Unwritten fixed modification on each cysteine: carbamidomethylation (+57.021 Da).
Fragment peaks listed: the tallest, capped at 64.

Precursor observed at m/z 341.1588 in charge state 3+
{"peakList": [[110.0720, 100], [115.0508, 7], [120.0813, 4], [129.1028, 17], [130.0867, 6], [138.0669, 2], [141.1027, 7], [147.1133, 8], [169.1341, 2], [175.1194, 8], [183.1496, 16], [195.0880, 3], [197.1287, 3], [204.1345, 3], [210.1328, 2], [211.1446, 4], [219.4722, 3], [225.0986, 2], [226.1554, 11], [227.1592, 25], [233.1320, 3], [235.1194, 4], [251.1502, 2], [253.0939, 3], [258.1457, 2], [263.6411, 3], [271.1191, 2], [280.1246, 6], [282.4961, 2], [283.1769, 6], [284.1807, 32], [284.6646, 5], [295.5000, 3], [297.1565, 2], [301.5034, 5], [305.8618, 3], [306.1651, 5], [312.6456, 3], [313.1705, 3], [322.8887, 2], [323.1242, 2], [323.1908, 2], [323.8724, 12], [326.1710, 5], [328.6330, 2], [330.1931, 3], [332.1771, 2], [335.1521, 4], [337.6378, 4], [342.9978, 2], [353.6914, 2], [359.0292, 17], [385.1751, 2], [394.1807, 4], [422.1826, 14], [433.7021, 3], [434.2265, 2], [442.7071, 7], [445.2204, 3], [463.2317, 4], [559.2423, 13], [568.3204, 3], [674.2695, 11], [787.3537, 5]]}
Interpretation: HPLDHSCR
Conf.: near certain, 99%
Runners-up: n/a
Modified residues: only the fixed ones
Calculated monoisotopic mass: 1020.4559 Da
Mass error: -1.3 ppm
Share of listed intensity explained: 50%
Protein: AN1-type zinc finger protein 2A (ZFAND2A, Q8N6M9)
Position in protein: 128-135
Species: Homo sapiens
Precursor neutral mass: 1020.455 Da
Residues whose order the peaks leave open: none
Assignments: 110.0720 imm(H), 175.1194 y_1, 183.1496 int. PL-CO, 211.1446 int. PL, 225.0986 int. HS, 235.1194 b_2, 253.0939 int. DH, 271.1191 y_4-H2O++, 280.1246 y_4++, 326.1710 int. PLD, 328.6330 y_5-H2O++, 330.1931 b_3-H2O, 335.1521 y_2, 337.6378 y_5++, 385.1751 y_6-H2O++, 394.1807 y_6++, 422.1826 y_3, 433.7021 y_7-H2O++, 442.7071 y_7++, 445.2204 b_4-H2O, 463.2317 b_4, 559.2423 y_4, 674.2695 y_5, 787.3537 y_6

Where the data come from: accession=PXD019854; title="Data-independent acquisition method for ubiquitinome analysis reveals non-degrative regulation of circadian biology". The specimen is from Homo sapiens. The sample: strain: U2OS; material: cells; treatment: MG132 (proteasome inhibitor); dose: 10 µM; time: 4 h; medium: DMEM with 10% fetal bovine serum; extract: diGly (K-ε-GG) antibody enrichment; fraction: pool P2. Protease for the digest: trypsin. The instrument in this experiment was Q Exactive; ions were fragmented by HCD.